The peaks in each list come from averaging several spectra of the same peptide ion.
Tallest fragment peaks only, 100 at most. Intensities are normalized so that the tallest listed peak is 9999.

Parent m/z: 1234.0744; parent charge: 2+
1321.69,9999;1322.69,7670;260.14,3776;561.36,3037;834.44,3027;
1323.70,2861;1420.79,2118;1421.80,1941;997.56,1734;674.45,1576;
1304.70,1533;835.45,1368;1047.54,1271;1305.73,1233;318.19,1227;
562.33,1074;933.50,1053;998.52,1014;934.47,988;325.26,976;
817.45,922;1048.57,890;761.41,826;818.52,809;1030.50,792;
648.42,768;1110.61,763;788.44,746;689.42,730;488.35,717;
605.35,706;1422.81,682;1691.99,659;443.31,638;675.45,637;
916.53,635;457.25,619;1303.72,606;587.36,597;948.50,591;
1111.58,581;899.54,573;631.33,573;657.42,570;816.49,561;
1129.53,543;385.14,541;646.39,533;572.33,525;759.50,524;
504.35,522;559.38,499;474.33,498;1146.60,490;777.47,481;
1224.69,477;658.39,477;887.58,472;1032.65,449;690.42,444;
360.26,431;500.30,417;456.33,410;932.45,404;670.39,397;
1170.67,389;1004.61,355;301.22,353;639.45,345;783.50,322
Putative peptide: MQVMDATGNVVPNLYC(+57.02)IGDANGK
Estimated probability: 98%
Could also be: n/a
Monoisotopic mass: 2466.1342 Da
Bond coverage: 13 of 22
Residues whose order the peaks leave open: M1-Q2, V3-D5, A6-T7, G8-N9, Y15-C16, D19-A20, N21-K23
Peaks accounted for:
1321.69 → y12
1322.69 → y12 isotope
260.14 → b2
561.36 → y6
834.44 → y8 or b8
1420.79 → y13
1421.80 → y13 isotope
997.56 → y9
674.45 → y7
1304.70 → y12-NH3
1047.54 → b10
1305.73 → y12-NH3 isotope
318.19 → y3
562.33 → y6 isotope
998.52 → y9 isotope
817.45 → b8-NH3 or y8-NH3
1048.57 → b10 isotope
1030.50 → b10-NH3
648.42 → a6
1110.61 → y10
605.35 → b5
675.45 → y7 isotope
1303.72 → y12-H2O
587.36 → b5-H2O
948.50 → b9
1111.58 → y10 isotope
657.42 → y7-NH3
1129.53 → b11-NH3
759.50 → b7-H2O
504.35 → y5
1146.60 → b11
777.47 → b7
1224.69 → y11
301.22 → y3-NH3

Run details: Taxonomy: Zea mays. Frag. method: HCD. Fragment tolerance: 0.5 m/z.